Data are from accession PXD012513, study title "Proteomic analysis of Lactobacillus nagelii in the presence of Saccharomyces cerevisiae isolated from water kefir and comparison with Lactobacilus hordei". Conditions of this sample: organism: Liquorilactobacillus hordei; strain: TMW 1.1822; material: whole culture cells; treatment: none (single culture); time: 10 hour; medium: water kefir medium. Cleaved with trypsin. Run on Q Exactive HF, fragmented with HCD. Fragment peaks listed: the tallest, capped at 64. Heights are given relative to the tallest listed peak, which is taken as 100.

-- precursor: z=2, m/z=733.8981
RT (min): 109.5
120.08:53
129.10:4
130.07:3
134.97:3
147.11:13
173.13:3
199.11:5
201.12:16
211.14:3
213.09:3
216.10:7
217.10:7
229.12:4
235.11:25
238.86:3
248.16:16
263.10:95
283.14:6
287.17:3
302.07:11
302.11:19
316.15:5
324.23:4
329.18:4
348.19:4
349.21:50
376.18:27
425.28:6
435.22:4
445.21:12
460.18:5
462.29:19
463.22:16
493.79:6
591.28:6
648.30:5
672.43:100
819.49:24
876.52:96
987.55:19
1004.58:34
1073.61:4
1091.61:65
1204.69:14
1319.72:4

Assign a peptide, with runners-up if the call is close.
FDLSQGFPLLTTK
Match probability: 99%

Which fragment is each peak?
y1 +K 147.11
y2 +T 248.16
y3 +T 349.21
y4 +L 462.29
y6 +PL 672.43
y7 +F 819.49
y8 +G 876.52
y9 +Q 1004.58
y10 +S 1091.61
y11 +L 1204.69
y12 +D 1319.72
b2 +FD 263.10
b3 +L 376.18
b4 +S 463.22
b5 +Q 591.28
b6 +G 648.30
y1-18 129.10
y9-17 987.55
y9-18^2 493.79
y10-18 1073.61
b4-18 445.21
a2 235.11
a3 348.19
a4 435.22
internal LS-28 173.13
internal LS 201.12
internal PL 211.14
internal SQ 216.10
internal DL 229.12
internal DLS 316.15
internal PLL 324.23
internal LSQ 329.18
internal PLLT 425.28
imm F 120.08

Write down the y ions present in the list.
y1, y2, y3, y4, y6, y7, y8, y9, y10, y11 and y12.

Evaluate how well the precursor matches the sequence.
Using the theoretical m/z of 733.8981, one obtains an error of 0.0 ppm.